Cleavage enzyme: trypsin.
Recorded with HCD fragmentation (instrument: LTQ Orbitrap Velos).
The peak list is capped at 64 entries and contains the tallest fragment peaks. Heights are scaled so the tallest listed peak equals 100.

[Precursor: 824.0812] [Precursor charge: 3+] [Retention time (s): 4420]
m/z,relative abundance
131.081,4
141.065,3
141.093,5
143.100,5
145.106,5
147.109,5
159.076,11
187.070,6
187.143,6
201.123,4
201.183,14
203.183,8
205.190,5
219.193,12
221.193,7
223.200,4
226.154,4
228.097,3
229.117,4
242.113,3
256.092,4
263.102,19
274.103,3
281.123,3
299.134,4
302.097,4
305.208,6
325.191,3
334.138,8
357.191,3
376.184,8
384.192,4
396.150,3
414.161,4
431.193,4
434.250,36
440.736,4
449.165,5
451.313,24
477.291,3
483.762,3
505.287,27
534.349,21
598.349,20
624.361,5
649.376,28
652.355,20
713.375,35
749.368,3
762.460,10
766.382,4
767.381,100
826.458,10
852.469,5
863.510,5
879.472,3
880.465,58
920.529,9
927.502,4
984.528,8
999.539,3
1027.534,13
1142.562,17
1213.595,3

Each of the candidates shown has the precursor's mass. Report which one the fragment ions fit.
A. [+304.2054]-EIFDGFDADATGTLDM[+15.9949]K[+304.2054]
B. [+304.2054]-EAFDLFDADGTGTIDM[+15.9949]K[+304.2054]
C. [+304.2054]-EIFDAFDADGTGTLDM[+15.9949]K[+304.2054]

[+304.2054]-EAFDLFDADGTGTIDM[+15.9949]K[+304.2054], choice B. In terms of matched b and y ions, the counts are 9 for A, 15 for B and 13 for C.

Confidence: 99%
Assigned peaks: 451.313 y1 | 598.349 y2 | 713.375 y3 | 357.191 y3++ | 826.458 y4 | 927.502 y5 | 984.528 y6 | 434.250 b1 | 505.287 b2 | 652.355 b3 | 767.381 b4 | 880.465 b5 | 1027.534 b6 | 1142.562 b7 | 1213.595 b8 | 534.349 y2-CH4SO | 649.376 y3-CH4SO | 325.191 y3-CH4SO++ | 762.460 y4-CH4SO | 863.510 y5-CH4SO | 920.529 y6-CH4SO | 483.762 y6-H2O++ | 749.368 b4-H2O | 477.291 a2 | 624.361 a3 | 852.469 a5 | 999.539 a6 | 131.081 internal GT-CO | 141.065 internal GT-H2O | 159.076 internal GT | 187.070 internal DA | 201.123 internal DL-CO | 229.117 internal DL | 256.092 internal DGT-H2O | 263.102 internal FD | 274.103 internal DGT | 302.097 internal DAD | 334.138 internal AFD | 376.184 internal FDL | 449.165 internal FDAD | 305.208 cleaved tag